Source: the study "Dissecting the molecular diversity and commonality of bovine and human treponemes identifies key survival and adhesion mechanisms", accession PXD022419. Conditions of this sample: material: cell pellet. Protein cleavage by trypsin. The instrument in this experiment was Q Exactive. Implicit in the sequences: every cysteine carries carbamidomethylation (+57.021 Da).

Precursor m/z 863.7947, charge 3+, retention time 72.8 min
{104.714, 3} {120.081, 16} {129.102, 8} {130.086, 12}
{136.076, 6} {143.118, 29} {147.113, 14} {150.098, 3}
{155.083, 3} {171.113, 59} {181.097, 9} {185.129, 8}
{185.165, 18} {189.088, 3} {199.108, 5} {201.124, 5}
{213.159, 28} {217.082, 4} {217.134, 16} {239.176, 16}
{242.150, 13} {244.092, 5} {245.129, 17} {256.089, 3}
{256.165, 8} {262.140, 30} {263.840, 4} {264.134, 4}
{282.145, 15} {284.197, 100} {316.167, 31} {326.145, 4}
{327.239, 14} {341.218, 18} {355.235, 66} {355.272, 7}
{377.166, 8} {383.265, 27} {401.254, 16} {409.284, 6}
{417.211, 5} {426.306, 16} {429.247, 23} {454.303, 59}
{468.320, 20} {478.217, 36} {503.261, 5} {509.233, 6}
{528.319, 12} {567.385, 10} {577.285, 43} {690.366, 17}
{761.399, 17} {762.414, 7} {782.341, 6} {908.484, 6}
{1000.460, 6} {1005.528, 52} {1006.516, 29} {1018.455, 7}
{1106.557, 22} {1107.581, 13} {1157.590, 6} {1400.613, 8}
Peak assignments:
147.113 y1 +K
262.140 y2 +D
377.166 y3 +D
189.088 y3(2+)
478.217 y4 +T
577.285 y5 +V
690.366 y6 +I
761.399 y7 +A
908.484 y8 +F
1005.528 y9 +P
503.261 y9(2+)
1106.557 y10 +T
171.113 b2 +AV
284.197 b3 +L
383.265 b4 +V
454.303 b5 +A
567.385 b6 +I
129.102 y1-H2O
130.086 y1-NH3
143.118 a2
355.272 a4
426.306 a5
181.097 internal PT-H2O
185.129 internal AI
185.165 internal VL-CO
199.108 internal PT
201.124 internal VT
213.159 internal VL
217.082 internal SE
217.134 internal PF-CO
245.129 internal PF
316.167 internal PFA
417.211 internal TPFA
429.247 internal PFAI
528.319 internal PFAIV
120.081 immonium F
Candidate sequences:
  AVLVAIPTTSGTGSEVTPFAIVTDDK | 99%
Formula: C115H189N27O40
Theoretical neutral mass: 2588.3585 Da
Error: +1.4 ppm
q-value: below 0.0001
Measured neutral mass: 2588.362 Da